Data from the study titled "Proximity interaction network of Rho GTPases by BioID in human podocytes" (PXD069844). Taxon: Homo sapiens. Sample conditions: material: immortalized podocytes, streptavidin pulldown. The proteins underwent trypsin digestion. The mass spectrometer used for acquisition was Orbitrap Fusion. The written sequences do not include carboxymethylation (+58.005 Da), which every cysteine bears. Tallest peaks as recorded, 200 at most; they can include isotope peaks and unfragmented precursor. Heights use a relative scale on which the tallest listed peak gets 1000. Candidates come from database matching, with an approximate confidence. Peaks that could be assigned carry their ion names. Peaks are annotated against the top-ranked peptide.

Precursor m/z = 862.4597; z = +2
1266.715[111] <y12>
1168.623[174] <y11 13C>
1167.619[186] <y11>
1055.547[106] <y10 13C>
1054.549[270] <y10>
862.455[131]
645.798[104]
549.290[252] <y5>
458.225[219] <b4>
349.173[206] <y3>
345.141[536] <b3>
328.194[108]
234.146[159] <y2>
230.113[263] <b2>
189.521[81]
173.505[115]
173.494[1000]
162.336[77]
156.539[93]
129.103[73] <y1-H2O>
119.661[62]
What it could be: {"TQDIVLGTSFLSIN[Deamidated]SK": "high"}
Mods: deamidation on N14
Theoretical neutral mass: 1722.9040 Da
Explained intensity: 59%
Bond coverage: 8 of 15
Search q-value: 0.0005
Protein's organism: Homo sapiens
Order taken from the database: T1-Q2, G7-L11, S12-I13, S15-K16